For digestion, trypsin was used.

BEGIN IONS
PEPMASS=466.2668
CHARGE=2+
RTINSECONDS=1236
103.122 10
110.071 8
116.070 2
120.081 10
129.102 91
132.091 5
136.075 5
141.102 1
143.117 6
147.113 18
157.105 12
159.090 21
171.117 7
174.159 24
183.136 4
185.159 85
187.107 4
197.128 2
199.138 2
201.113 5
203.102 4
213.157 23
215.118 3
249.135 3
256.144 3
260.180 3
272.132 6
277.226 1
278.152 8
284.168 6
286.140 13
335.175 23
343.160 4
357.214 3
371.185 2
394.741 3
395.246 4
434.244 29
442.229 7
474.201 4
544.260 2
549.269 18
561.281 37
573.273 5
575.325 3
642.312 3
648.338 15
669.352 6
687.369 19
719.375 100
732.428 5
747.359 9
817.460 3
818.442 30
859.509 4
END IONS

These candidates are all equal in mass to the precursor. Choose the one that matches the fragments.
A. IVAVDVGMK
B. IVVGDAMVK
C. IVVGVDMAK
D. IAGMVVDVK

Option A.

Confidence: confident, 99%
Interpreted peaks: y1-H2O (129.102); y1 (147.113); b2 (213.157); y2 (278.152); AVD internal (286.140); y3 (335.175); y4 (434.244); y5 (549.269); y6 (648.338); y7 (719.375); y8 (818.442)